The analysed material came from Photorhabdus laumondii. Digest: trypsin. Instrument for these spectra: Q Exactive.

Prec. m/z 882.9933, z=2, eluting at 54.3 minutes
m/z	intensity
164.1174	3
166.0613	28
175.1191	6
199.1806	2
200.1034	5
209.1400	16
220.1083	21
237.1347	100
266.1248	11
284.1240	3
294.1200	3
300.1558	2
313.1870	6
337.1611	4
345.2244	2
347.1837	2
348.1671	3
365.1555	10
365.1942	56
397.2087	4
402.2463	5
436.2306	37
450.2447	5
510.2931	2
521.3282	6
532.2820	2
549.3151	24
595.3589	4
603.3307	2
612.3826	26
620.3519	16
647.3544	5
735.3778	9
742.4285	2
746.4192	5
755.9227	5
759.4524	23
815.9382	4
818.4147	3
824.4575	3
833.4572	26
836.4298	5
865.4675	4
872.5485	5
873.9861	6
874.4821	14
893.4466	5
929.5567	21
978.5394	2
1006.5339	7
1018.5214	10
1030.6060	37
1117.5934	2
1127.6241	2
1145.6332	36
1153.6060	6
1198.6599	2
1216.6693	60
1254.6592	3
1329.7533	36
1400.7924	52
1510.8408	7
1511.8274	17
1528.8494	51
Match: VHQALADTGIFPLGGIR
Reliability: 99%
PTMs: none
Calculated monoisotopic mass: 1763.9683 Da
Bond coverage: 14 of 16
Residues the ladder does not order: P12-L13, G15-I16
Assignments:
  175.1191 y(1)+
  345.2244 y(3)+
  402.2463 y(4)+
  612.3826 y(6)+
  759.4524 y(7)+
  929.5567 y(9)+
  1030.6060 y(10)+
  1145.6332 y(11)+
  1216.6693 y(12)+
  1329.7533 y(13)+
  1400.7924 y(14)+
  1528.8494 y(15)+
  833.4572 y(16)++
  237.1347 b(2)+
  365.1942 b(3)+
  436.2306 b(4)+
  549.3151 b(5)+
  620.3519 b(6)+
  735.3778 b(7)+
  836.4298 b(8)+
  893.4466 b(9)+
  1006.5339 b(10)+
  1153.6060 b(11)+
  595.3589 y(6)-NH3+
  742.4285 y(7)-NH3+
  1127.6241 y(11)-H2O+
  1198.6599 y(12)-H2O+
  1510.8408 y(15)-H2O+
  1511.8274 y(15)-NH3+
  755.9227 y(15)-H2O++
  824.4575 y(16)-H2O++
  347.1837 b(3)-H2O+
  348.1671 b(3)-NH3+
  603.3307 b(6)-NH3+
  818.4147 b(8)-H2O+
  209.1400 a(2)+
  978.5394 a(10)+
  873.9861 precursor-H2O++
  874.4821 precursor-NH3++
  200.1034 int(QA)
  266.1248 int(HQ)
  300.1558 int(LAD)
  313.1870 int(QAL)
  337.1611 int(HQA)
  450.2447 int(HQAL)